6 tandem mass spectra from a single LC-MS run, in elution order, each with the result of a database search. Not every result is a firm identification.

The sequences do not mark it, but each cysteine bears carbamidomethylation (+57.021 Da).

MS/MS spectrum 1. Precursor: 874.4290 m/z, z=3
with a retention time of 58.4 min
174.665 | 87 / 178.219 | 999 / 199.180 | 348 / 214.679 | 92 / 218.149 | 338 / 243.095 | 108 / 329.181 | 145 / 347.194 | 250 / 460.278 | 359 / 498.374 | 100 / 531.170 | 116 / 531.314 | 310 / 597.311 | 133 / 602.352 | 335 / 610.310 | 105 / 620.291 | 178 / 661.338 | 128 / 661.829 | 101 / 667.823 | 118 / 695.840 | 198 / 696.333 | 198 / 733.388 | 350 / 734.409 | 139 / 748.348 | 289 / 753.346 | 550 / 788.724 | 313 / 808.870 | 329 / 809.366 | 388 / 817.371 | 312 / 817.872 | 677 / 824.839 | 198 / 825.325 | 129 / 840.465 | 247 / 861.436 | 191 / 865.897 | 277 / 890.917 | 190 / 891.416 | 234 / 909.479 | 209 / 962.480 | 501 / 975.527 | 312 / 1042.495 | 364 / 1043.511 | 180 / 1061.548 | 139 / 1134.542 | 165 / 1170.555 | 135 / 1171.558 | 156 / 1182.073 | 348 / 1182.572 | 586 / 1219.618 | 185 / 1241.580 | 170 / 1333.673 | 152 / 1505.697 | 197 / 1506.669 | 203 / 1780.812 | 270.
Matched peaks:
y5 620.291
y6 +Q 748.348
y7 +I 861.436
y8 +T 962.480
y9 +V 1061.548
y15 1780.812
y15++ 890.917
b7 840.465
a2 199.180
y15++ iso1 891.416
Proposed sequence: ILGENAK[GG]PNYGCQVTIQSEQEK picked at isotope +1
Confidence in the match: probable
PTMs: a diglycine remnant of ubiquitin on K7 | Molecular formula: C110H178N32O40S | Calculated mass: 2619.2599 Da

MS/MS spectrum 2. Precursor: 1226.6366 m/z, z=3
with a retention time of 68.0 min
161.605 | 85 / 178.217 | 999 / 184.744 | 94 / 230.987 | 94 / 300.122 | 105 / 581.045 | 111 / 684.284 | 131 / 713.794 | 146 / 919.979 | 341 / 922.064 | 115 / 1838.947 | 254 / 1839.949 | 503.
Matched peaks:
y15++ 919.979
b17 1838.947
b17 iso1 1839.949
Proposed sequence: YILDFIAALVSAFDIGEEK[GG]TRVGVVQYSSDTR picked at isotope +1
Confidence in the match: uncertain
Other contenders: GLGFSIAGGVGNQHIPGDNSIYVTKIIEGGAAHKDGK (outside chance)
The fragments do not clearly separate these candidates.

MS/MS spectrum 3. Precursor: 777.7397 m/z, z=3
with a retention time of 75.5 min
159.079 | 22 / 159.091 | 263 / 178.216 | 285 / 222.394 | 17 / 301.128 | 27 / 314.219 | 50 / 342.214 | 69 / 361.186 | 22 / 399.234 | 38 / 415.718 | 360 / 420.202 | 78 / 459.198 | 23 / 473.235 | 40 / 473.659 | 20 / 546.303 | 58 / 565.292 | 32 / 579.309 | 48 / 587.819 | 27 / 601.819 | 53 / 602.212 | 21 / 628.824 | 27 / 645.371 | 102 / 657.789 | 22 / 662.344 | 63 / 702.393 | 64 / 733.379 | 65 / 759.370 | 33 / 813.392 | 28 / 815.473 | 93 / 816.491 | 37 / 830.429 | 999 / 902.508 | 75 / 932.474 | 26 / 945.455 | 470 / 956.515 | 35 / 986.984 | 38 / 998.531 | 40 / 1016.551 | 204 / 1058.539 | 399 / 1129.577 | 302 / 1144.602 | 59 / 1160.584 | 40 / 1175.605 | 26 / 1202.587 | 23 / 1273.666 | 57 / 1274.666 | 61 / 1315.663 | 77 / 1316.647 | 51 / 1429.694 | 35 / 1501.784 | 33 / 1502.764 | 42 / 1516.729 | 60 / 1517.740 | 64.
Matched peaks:
y3 +MNR 420.202
y4 +K[GG] 662.344
y5 +A 733.379
y6 +P 830.429
y6++ 415.718
y7 +D 945.455
y7++ 473.235
y8 +L 1058.539
y9 +A 1129.577
y9++ 565.292
y10 +W 1315.663
y11 +N 1429.694
y12 +S 1516.729
b2 +K[GG]V 342.214
b3 +G 399.234
b4 +F 546.303
b5 +V 645.371
b6 +G 702.393
b7 +I 815.473
b8 +S 902.508
b9 +N 1016.551
b10++ +W 601.819
b11 +A 1273.666
b13 +LD 1501.784
b16++ +PAK[GG] 956.515
y17-NH3++ 986.984
b11-NH3++ 628.824
a2 314.219
internal-NW 301.128
internal-GFVG 361.186
internal-SNWA 459.198
imm(W) 159.091
b11 iso1 1274.666
y12 iso1 1517.740
Proposed sequence: K[GG]VGFVGISNWALDPAK[GG]MNR
Confidence in the match: favoured

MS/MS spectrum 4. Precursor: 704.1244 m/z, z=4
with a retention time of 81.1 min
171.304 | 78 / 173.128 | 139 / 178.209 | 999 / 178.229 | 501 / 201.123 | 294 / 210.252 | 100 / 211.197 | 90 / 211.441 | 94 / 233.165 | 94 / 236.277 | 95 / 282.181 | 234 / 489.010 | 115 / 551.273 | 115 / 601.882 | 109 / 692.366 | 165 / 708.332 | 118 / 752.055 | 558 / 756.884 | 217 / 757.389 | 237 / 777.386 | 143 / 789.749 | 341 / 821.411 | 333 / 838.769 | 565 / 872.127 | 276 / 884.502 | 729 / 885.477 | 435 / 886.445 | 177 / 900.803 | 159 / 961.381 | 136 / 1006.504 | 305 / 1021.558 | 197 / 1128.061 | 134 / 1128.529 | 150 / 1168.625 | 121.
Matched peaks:
y7 884.502
y8 +H 1021.558
y9 +F 1168.625
y11++ +SQ 692.366
y12++ +E 756.884
y13++ +E 821.411
y15++ +K[GG]Q 1006.504
y16+++ +K[GG] 752.055
y17+++ +L 789.749
y18+++ +F 838.769
y20+++ +SV 900.803
b2 +LS 201.123
b3-H2O 282.181
a2 173.128
y12++ iso1 757.389
Proposed sequence: LSVFLK[GG]K[GG]QEESQFHPLEWLAR
Confidence in the match: probable
PTMs: a diglycine remnant of ubiquitin on K6 and a diglycine remnant of ubiquitin on K7 | Molecular formula: C129H197N35O36 | Calculated mass: 2812.4660 Da

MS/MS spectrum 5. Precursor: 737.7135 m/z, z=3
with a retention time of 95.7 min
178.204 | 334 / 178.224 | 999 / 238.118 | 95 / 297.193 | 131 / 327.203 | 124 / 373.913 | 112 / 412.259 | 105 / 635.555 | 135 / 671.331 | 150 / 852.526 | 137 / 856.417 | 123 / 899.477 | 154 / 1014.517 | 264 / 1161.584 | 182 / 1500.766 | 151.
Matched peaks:
y4 671.331
y6 +TK[GG] 1014.517
y7 +F 1161.584
y10 +PEL 1500.766
y13++ +PIS 899.477
Proposed sequence: IN[Deamidated]GQPISPELFTK[GG]YFWR
Confidence in the match: probable
PTMs: deamidation on N2 and a diglycine remnant of ubiquitin on K13 | Molecular formula: C105H151N25O28 | Calculated mass: 2210.1160 Da

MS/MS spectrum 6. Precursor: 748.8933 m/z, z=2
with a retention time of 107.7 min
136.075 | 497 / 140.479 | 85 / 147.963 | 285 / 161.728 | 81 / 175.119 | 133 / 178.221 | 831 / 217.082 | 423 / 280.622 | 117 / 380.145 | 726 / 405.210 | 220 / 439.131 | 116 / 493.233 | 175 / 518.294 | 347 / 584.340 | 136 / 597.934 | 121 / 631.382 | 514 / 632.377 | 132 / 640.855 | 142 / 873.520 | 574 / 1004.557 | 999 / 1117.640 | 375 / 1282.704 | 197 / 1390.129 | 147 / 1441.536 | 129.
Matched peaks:
y1 +R 175.119
y3 +TE 405.210
y4 +L 518.294
y5 +I 631.382
y6 +K[GG] 873.520
y7 +M 1004.557
y8 +L 1117.640
y9++ +Y 640.855
b2 +TD 217.082
b3 +Y 380.145
b4 +L 493.233
imm(Y) 136.075
Proposed sequence: TDYLMK[GG]ILTER
Confidence in the match: secure
PTMs: a diglycine remnant of ubiquitin on K6 | Molecular formula: C65H109N17O21S | Calculated mass: 1495.7705 Da

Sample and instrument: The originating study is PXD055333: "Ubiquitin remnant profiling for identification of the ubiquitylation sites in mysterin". The sample under study is from Homo sapiens. The study maps ubiquitylation sites in the ubiquitin ligase mysterin by ubiquitin remnant (K-ε-GG) profiling. HEK293T cells transiently expressed FLAG-tagged wild-type mysterin or its RING finger, RZ finger, ATPase, or combined mutants, or an empty mock control, each in duplicate. Sample conditions: strain: HEK293T; material: cells; genotype: mysterin RZ finger mutant (H4509A) overexpression; extract: K-ε-GG ubiquitin remnant peptide enrichment. For digestion, trypsin was used. Spectra were acquired by HCD fragmentation; the instrument was Orbitrap Fusion Lumos.